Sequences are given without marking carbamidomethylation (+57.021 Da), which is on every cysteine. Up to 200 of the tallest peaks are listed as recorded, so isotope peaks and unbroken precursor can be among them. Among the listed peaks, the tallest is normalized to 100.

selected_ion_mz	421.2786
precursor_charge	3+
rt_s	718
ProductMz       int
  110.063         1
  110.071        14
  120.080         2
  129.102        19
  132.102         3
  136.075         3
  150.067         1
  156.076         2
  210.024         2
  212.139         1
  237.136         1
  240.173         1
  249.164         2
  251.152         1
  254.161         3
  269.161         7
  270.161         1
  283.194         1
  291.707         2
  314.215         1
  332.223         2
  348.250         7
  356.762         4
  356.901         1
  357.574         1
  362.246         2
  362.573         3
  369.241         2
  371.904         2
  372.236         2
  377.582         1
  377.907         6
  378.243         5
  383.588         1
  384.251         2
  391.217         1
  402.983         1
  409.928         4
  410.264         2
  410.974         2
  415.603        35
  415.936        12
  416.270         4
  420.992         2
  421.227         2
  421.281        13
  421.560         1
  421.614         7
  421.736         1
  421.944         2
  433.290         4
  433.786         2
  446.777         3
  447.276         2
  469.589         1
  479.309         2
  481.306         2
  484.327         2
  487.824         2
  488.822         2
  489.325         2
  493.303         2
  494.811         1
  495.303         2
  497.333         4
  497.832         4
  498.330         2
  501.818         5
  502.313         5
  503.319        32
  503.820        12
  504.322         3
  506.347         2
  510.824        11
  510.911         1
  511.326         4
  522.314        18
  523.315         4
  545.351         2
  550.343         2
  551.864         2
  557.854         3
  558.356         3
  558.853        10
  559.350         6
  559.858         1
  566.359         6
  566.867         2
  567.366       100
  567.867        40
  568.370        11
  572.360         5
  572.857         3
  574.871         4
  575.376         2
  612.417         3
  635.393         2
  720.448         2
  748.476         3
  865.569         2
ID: KKTRIIPRHL 99%
Mods: none | Theoretical neutral mass: 1260.8143 Da | Precursor mass error: -0.2 ppm | Explained intensity: 67% | Cleavages seen: 7 of 9 | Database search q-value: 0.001 | Precursor neutral mass: 1260.814 Da | Specificity: one end was not made by the enzyme
Fragment annotation: y1 132.102; y2 269.161; y4 522.314; y5 635.393; y6 748.476; y8(2+) 503.319; y9(2+) 567.366; b2(2+) 129.102; b5(2+) 314.215; b8(2+) 497.333; y2-H2O 251.152; y8-NH3(2+) 494.811; y9-H2O(2+) 558.356; y9-NH3(2+) 558.853; b2-NH3 240.173; b4-NH3(2+) 249.164; b6-NH3(2+) 362.246; b8-NH3(2+) 488.822; precursor-NH3(3+) 415.603; int PR 254.161; int PRH 391.217; int TRII 484.327; H immonium 110.071; y2 isotope 270.161; precursor-NH3(3+) isotope 415.936; precursor-NH3(3+) 2nd isotope 416.270; b8-NH3(2+) isotope 489.325; b8(2+) isotope 497.832; b8(2+) 2nd isotope 498.330; y8(2+) isotope 503.820; y8(2+) 2nd isotope 504.322; y4 isotope 523.315; y9-NH3(2+) isotope 559.350; y9(2+) isotope 567.867; y9(2+) 2nd isotope 568.370

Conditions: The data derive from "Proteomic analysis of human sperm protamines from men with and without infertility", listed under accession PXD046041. Sample from Homo sapiens. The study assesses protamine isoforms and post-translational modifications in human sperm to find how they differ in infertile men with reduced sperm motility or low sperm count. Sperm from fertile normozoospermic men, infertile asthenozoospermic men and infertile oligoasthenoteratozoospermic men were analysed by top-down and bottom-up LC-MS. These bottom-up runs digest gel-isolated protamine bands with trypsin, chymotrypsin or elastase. Sample conditions: material: sperm; extract: acid-extracted protamines, gel bands of protamine 1 and 2. Digestion enzyme: chymotrypsin. Instrument: Orbitrap Fusion Lumos.